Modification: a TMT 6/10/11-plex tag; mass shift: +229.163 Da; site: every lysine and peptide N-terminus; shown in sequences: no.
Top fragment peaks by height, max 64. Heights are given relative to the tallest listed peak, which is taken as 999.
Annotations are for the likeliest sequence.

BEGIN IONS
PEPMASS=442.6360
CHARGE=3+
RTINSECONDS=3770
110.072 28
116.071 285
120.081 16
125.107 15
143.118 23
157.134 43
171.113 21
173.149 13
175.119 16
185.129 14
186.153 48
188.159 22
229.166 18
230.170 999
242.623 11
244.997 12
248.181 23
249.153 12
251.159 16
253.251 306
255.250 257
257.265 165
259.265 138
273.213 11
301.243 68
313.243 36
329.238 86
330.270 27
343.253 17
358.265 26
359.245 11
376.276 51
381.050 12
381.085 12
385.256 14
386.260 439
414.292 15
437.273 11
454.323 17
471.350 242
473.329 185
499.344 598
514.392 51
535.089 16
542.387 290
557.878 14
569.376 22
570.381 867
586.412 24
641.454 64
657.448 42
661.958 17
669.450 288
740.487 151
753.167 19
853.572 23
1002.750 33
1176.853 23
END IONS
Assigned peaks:
116.071: y1 +P
473.329: y2 +K
586.412: y3 +L
657.448: y4 +A
329.238: b1 +V
386.260: b2 +G
499.344: b3 +L
570.381: b4 +A
669.450: b5 +V
740.487: b6 +A
853.572: b7 +L
301.243: a1
358.265: a2
471.350: a3
542.387: a4
641.454: a5
143.118: GL-CO internal
157.134: LA-CO internal
171.113: GL internal
185.129: LA internal
230.170: tag ion
Putative peptide: VGLAVALKP (prob. 99%)
Elemental formula: C57[13C]8H114N12[15N]2O14; Monoisotopic mass: 1324.8848 Da; Mass error: +1.0 ppm; Share of listed intensity explained: 76%; Bonds covered: 8 of 8; Protein: Uncharacterized protein (KIW84_043896, A0A9D4XIS5)

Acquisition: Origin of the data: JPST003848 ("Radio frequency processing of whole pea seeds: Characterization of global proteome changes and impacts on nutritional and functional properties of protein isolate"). Sample source (organism): Lathyrus oleraceus subsp. oleraceus. Sample conditions: material: seed protein isolate. Digestion was done with trypsin. Measurements were performed with Q Exactive as the instrument.